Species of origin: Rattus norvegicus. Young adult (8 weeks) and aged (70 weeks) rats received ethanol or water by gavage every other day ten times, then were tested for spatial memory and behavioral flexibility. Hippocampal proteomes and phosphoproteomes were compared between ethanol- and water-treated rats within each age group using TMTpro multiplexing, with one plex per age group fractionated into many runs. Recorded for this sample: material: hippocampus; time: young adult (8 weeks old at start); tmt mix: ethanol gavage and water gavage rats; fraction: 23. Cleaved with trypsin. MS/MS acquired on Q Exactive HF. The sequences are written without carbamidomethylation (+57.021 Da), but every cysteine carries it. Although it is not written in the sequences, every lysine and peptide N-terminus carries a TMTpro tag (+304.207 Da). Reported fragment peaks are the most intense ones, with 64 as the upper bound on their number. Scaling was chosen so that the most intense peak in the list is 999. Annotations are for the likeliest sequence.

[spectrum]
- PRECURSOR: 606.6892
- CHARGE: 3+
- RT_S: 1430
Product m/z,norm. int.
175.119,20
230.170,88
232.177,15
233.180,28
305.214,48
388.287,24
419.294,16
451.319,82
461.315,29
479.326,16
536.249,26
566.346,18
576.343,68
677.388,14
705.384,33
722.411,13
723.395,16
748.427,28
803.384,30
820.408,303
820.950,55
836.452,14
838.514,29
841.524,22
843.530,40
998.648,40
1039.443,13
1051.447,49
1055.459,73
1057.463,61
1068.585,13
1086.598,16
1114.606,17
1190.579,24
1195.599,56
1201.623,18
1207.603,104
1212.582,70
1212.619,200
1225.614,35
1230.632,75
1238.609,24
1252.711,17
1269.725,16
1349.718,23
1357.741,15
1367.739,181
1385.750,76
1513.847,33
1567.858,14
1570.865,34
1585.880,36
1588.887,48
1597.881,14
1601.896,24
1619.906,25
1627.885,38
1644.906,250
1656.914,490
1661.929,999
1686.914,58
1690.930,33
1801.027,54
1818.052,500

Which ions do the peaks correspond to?
305.214: whole tag | 451.319: y1 | 461.315: b1 | 566.346: y2 | 576.343: b2 | 677.388: a3 | 705.384: b3 | 803.384: b4-NH3 | 820.408: b4 | 998.648: y3 | 1252.711: b5 | 1349.718: b6-H2O | 1357.741: y6 | 1367.739: b6 | 1818.052: p

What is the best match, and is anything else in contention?
RDEDKDK
How sure: very strong, 99%

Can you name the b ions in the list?
b1, b2, b3, b4, b5 and b6.